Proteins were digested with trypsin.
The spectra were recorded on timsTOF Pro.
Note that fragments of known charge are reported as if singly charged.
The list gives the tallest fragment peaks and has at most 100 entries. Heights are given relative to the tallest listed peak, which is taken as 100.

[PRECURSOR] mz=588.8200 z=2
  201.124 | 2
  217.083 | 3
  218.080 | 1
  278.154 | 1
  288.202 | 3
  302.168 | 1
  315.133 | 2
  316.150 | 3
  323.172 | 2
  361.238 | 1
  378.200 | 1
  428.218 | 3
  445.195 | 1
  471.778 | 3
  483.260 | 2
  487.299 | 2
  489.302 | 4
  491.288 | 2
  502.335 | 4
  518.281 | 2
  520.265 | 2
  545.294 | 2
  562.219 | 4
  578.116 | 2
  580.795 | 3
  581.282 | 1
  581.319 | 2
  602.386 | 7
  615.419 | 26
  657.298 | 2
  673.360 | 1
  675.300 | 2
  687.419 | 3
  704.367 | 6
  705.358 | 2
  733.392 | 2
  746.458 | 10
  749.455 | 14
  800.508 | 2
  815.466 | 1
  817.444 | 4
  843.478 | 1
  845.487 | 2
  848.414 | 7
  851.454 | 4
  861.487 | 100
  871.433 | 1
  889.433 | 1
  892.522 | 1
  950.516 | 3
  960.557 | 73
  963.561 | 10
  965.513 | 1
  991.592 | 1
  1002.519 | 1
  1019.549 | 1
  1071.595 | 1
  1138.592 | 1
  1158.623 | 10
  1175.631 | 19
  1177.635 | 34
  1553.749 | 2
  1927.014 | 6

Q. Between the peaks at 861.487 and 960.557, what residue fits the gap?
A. Observed 99.070, residue mass 99.068, matched to valine (V).

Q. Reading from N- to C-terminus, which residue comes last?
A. Arginine (R).

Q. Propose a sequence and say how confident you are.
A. SEVDMLK[hydroxyisobutyryl]IR (high)

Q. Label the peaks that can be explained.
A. {"y2": 288.202, "y3": 502.335, "y4": 615.419, "y5": 746.458, "y6": 861.487, "y7": 960.557, "b2": 217.083, "b3": 316.150, "b5": 562.219, "b6": 675.300, "b7": 889.433, "b8": 1002.519, "y6-H2O": 843.478, "y7-H2O^2": 471.778, "y8-H2O": 1071.595}

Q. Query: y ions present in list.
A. y2, y3, y4, y5, y6 and y7.

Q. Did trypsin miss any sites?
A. Missed cleavages: none.